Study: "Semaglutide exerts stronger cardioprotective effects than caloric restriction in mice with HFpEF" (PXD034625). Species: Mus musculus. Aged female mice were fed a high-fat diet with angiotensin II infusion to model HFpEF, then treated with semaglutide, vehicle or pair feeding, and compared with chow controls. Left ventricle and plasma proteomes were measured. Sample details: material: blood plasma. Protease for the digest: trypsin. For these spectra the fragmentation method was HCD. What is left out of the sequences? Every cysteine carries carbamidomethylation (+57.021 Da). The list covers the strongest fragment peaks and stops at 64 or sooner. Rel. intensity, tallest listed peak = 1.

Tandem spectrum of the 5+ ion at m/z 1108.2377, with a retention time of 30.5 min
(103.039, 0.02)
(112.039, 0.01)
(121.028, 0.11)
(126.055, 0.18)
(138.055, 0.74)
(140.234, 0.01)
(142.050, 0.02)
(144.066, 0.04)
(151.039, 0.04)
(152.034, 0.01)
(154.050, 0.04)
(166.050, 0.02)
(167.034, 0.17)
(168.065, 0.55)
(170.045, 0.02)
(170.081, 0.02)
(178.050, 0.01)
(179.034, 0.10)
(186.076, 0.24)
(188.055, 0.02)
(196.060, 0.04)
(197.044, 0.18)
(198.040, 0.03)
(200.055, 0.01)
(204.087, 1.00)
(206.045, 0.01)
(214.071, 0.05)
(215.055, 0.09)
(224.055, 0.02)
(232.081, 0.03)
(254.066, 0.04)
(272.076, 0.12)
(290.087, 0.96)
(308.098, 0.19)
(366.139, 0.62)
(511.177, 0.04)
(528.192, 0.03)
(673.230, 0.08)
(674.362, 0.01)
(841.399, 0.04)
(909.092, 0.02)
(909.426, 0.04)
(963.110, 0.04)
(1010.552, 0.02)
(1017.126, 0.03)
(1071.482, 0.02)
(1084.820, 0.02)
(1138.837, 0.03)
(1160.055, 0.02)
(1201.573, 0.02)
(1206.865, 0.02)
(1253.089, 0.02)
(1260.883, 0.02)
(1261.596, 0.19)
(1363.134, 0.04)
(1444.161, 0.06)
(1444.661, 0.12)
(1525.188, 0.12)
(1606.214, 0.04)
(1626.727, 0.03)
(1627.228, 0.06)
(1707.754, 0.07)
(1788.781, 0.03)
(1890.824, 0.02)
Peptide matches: no reliable match
Precursor neutral mass: 5536.152 Da